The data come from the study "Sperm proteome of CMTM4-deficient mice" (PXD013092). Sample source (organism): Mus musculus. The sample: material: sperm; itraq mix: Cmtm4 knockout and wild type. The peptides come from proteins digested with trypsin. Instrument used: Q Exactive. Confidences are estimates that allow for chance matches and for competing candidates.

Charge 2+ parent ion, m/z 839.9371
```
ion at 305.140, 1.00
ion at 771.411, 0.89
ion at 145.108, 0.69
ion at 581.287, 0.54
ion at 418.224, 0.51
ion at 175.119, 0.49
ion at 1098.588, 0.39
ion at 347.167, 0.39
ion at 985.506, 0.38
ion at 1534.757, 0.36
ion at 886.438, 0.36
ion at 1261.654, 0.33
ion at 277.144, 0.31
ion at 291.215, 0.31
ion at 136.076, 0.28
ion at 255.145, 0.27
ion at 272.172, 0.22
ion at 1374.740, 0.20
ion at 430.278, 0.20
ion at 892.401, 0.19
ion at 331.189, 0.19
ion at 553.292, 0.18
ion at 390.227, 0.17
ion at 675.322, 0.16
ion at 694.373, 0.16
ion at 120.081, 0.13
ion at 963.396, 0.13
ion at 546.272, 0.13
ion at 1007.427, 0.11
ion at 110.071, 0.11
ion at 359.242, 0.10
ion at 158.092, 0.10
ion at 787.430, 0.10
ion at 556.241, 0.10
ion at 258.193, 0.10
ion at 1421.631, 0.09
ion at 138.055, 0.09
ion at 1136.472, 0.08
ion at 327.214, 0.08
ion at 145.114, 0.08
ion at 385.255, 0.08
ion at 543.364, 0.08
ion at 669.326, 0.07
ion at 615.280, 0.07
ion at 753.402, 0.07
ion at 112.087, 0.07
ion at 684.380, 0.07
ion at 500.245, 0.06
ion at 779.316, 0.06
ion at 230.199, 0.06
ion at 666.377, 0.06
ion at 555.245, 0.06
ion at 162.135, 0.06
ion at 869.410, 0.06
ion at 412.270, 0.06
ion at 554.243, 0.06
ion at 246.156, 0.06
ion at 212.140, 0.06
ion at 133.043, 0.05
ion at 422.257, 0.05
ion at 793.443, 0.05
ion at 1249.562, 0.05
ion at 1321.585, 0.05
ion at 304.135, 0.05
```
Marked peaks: 112.087 Imm-R-NH3, 133.043 Imm-C(cam), 136.076 Imm-Y, 145.108 tag ion, 158.092 y1-NH3+, 175.119 y1+, 255.145 y2-NH3+, 272.172 y2+, 277.144 a1+, 305.140 b1+, 385.255 y3+, 390.227 a2+, 418.224 b2+, 553.292 a3+, 581.287 b3+, 666.377 a4+, 684.380 y7+, 694.373 b4+, 753.402 y8-H2O+, 771.411 y8+, 793.443 b5+, 869.410 y9-NH3+, 886.438 y9+, 985.506 y10+, 1098.588 y11+, 1261.654 y12+, 1374.740 y13+
ID: (itraq4)-C(cam)IYLVDSGGANLPR
Confidence: firm, 99%
Elemental formula: C70[13C]3H119N20[15N]O22S; Theoretical neutral mass: 1677.8630 Da; Precursor error: -2.0 ppm; Explained intensity: 65%; Cleavages seen: 10 of 13; Neutral mass: 1677.860 Da; Cleavage: one end was not made by the enzyme; Residues the ladder does not order: G8-N11